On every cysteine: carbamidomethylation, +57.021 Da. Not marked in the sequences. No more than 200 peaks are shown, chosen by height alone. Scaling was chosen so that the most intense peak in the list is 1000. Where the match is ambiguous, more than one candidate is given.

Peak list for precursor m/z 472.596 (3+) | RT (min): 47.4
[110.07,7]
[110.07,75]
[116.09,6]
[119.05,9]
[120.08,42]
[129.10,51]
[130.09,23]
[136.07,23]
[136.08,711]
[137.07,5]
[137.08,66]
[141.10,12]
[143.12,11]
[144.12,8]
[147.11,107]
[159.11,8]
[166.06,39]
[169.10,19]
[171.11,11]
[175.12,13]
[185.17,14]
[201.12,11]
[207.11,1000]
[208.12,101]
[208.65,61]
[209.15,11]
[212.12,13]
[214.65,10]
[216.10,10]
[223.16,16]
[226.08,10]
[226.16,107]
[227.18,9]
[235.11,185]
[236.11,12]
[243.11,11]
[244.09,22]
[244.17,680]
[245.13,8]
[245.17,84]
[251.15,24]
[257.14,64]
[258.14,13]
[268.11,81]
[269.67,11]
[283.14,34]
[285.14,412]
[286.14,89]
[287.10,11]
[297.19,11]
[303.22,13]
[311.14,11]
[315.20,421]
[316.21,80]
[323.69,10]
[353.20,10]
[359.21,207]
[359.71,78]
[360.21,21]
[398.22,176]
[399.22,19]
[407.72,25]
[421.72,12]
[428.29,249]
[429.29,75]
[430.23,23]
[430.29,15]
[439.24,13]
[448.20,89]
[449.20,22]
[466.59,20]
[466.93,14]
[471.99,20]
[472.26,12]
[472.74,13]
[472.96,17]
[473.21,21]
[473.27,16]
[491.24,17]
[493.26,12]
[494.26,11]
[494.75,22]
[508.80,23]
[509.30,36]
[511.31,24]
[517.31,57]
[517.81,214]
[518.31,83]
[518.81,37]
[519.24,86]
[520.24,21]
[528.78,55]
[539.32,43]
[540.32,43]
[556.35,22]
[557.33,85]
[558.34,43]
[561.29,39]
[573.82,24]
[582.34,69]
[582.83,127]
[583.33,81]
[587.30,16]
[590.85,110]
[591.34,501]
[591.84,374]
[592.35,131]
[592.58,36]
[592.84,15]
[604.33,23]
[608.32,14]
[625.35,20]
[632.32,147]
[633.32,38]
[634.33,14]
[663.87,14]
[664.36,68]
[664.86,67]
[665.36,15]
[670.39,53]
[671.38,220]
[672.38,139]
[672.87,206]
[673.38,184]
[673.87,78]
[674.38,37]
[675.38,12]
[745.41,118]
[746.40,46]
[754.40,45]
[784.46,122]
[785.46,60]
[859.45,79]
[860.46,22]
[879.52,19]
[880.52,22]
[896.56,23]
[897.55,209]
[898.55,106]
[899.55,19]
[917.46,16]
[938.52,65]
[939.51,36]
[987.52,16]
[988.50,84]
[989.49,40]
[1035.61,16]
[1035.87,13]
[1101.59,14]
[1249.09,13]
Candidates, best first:
1. AYFHLLNQ[Deamidated]IAPK, probability 98%
Monoisotopic mass: 1414.7609 Da
Share of listed intensity explained: 83%
Backbone bonds with an ion: 11 of 11
Precursor neutral mass: 1414.766 Da
Interpreted peaks:
- 110.07: immonium H
- 120.08: immonium F
- 129.10: y1-H2O
- 130.09: y1-NH3
- 136.08: immonium Y
- 137.08: immonium Y 13C
- 141.10: int. AP-CO
- 147.11: y1
- 169.10: int. AP
- 207.11: a2
- 208.12: a2 13C
- 214.65: y4(2+)
- 216.10: int. NQ[Deamidated]-CO
- 223.16: int. HL-CO
- 226.16: y2-H2O
- 227.18: int. LL
- 235.11: b2
- 236.11: b2 13C
- 244.09: int. NQ[Deamidated]
- 244.17: y2
- 245.17: y2 13C
- 251.15: int. HL
- 257.14: int. FH-CO
- 258.14: int. FH-CO 13C
- 283.14: int. YF-CO
- 285.14: int. FH
- 286.14: int. FH 13C
- 297.19: y3-H2O
- 311.14: int. YF
- 315.20: y3
- 316.21: y3 13C
- 398.22: int. FHL
- 399.22: int. FHL 13C
- 421.72: b7-NH3(2+)
- 428.29: y4
- 429.29: y4 13C
- 430.23: b7(2+)
- 448.20: int. YFH
- 449.20: int. YFH 13C
- 466.59: precursor-H2O(3+)
- 466.93: precursor-H2O(3+) 13C
- 491.24: a4
- 494.75: b8(2+)
- 509.30: y9-NH3(2+)
- 511.31: int. FHLL
- 517.81: y9(2+)
- 518.31: y9(2+) 13C
- 518.81: y9(2+) 13C2
- 519.24: b4
- 520.24: b4 13C
- 557.33: y5
- 558.34: y5 13C
- 561.29: int. YFHL
- 582.83: y10-NH3(2+)
- 583.33: y10-NH3(2+) 13C
- 591.34: y10(2+)
- 591.84: y10(2+) 13C
- 592.35: y10(2+) 13C2
- 604.33: a5
- 632.32: b5
- 633.32: b5 13C
- 634.33: b5 13C2
- 664.36: y11-NH3(2+)
- 664.86: y11-NH3(2+) 13C
- 665.36: y11-NH3(2+) 13C2
- 671.38: y6
- 672.38: y6 13C
- 672.87: y11(2+)
- 673.38: y11(2+) 13C
- 673.87: y11(2+) 13C2
- 674.38: y11(2+) 13C3
- 745.41: b6
- 784.46: y7
- 785.46: y7 13C
- 859.45: b7
- 860.46: b7 13C
- 880.52: y8-NH3
- 897.55: y8
- 898.55: y8 13C
- 899.55: y8 13C2
- 988.50: b8
- 989.49: b8 13C
- 1101.59: b9

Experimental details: Source species: Homo sapiens. Proteolysis was carried out with trypsin. Fragmentation method: HCD.